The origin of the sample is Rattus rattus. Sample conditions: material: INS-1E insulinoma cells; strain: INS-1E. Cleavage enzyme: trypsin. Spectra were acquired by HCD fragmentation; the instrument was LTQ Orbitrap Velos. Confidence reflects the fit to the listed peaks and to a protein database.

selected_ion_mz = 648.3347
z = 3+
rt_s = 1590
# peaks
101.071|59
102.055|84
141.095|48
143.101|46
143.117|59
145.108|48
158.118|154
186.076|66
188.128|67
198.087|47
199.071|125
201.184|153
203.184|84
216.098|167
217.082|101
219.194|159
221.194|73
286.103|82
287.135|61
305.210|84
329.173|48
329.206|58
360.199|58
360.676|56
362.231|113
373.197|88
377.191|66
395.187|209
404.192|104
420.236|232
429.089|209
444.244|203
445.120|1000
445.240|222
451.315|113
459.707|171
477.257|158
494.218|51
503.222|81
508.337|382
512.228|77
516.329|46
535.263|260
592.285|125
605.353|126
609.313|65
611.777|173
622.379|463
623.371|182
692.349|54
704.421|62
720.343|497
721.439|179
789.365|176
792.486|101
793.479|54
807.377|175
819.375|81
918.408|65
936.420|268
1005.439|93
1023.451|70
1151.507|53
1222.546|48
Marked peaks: 720.343: b4 | 622.379: y3 | 508.337: y2 | 936.420: b6 | 535.263: b2 | 420.236: b1 | 721.439: y4 | 789.365: b5-18 | 807.377: b5 | 605.353: y3-17 | 592.285: b3 | 451.315: y1 | 792.486: y5 | 1005.439: b7-18 | 102.055: imm E | 305.210: intact tag | 1023.451: b7 | 918.408: b6-18 | 704.421: y4-17 | 287.135: internal SQA | 101.071: imm Q | 692.349: a4 | 793.479: y5+i | 1151.507: b8 | 1222.546: b9
Best candidate: [iTRAQ8plex]-DDGQSESQAVNGK[iTRAQ8plex] 99%
Monoisotopic mass: 1941.9853 Da | Share of listed intensity explained: 44% | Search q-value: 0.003 | Protein: Chromogranin-A (Chga, P10354) | Location: 282-294 | Termini: one end was not made by the enzyme | Order not shown by the fragments: none